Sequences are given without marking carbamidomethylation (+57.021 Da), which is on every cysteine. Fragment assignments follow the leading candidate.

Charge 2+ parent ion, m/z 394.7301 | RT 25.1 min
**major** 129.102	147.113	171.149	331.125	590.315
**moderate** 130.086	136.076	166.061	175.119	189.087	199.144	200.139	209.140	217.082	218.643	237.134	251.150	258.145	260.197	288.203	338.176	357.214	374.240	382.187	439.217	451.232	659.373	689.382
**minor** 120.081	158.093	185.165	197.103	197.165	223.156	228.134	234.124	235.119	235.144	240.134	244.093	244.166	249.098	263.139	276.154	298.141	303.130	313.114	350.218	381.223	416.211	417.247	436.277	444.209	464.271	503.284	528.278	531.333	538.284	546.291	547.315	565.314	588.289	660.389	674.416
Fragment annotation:
y1: 147.113
y2: 260.197
y3: 374.240
y4: 503.284
y5: 590.315
y6: 689.382
b2: 199.144
y1-H2O: 129.102
y1-NH3: 130.086
y3-NH3: 357.214
a2: 171.149
int. SEN-H2O: 313.114
int. SEN: 331.125
int. SENL: 444.209
Top hit: VVSENLK
Confidence in the match: very strong
Chemical formula: C34H61N9O12
Precursor error: +2.1 ppm
Intensity explained: 51%
Cleavages seen: 6 of 6
Protein match: Uncharacterized protein (TDE_0843, Q73PF6)
Species: Treponema denticola
Neutral mass: 787.446 Da

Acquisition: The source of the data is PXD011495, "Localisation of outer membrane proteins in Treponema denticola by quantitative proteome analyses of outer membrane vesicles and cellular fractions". This sample is of Treponema denticola ATCC 35405 origin. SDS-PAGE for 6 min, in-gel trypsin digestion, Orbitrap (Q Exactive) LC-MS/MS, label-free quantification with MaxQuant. Sample conditions: strain: ATCC 35405. Proteolysis: trypsin. The mass spectrometer used for acquisition was Q Exactive.